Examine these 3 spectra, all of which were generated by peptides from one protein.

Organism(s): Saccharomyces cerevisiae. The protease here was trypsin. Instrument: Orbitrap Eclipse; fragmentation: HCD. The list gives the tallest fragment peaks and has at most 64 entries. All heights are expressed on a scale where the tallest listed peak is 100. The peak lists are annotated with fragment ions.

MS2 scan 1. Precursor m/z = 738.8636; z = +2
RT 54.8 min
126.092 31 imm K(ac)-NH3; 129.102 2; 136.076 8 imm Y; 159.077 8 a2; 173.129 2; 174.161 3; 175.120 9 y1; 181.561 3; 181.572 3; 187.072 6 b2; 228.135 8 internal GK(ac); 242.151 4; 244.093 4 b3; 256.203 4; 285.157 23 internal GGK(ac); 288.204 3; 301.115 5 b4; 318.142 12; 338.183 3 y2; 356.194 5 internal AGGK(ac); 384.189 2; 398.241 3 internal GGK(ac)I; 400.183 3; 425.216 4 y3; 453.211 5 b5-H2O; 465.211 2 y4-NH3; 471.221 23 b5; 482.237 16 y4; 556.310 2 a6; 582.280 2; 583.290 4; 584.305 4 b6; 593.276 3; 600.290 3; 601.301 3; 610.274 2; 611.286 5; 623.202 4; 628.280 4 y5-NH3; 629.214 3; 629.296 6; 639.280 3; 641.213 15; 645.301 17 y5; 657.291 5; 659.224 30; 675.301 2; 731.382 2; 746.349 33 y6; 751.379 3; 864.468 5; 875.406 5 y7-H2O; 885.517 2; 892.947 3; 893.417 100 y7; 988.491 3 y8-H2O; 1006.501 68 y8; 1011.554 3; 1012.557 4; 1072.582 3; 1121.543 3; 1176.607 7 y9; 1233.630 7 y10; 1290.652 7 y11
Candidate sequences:
#1 DAGGK(ac)IFTYGSYR | 0.99

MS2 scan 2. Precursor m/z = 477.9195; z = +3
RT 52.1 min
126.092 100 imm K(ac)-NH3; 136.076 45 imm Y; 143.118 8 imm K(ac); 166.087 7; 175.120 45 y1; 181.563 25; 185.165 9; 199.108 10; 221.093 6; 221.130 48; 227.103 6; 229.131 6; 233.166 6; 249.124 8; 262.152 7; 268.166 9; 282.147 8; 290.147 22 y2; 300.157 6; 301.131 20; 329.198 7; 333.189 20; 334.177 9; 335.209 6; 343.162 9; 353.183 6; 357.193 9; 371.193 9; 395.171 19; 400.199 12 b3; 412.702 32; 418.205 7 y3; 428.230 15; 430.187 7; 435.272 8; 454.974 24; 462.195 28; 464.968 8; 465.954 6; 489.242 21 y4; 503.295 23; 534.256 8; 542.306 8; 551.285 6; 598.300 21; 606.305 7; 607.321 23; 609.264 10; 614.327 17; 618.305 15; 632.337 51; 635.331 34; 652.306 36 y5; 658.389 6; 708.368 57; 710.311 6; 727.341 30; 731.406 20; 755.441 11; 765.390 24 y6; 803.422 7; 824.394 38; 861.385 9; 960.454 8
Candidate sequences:
#1 VWNPK(ac)IYAQDR | 0.95

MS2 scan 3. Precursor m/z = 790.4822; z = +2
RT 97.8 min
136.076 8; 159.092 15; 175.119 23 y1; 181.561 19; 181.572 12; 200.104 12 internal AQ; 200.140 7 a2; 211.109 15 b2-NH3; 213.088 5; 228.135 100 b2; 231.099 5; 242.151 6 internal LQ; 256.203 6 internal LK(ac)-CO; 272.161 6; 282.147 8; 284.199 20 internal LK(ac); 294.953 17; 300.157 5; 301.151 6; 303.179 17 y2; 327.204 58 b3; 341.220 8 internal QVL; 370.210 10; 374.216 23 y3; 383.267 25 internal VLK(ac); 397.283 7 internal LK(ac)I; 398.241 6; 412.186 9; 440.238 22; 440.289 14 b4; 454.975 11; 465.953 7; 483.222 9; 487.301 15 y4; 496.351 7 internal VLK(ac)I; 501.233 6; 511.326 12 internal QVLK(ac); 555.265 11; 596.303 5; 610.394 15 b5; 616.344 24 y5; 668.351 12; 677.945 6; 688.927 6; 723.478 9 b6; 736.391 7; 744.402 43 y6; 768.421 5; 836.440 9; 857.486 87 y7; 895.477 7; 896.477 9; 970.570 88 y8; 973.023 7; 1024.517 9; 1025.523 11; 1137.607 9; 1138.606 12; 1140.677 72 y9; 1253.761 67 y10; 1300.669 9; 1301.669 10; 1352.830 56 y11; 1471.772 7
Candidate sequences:
#1 VQVLK(ac)ILQELAQR | 0.99

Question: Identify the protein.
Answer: Poly(A) polymerase (PAP1, P29468).

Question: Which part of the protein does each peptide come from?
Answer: VQVLKILQELAQR (49-61), DAGGKIFTYGSYR (79-91), VWNPKIYAQDR (286-296).

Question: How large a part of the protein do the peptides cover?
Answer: Covered: 37 of 568 residues = 7%.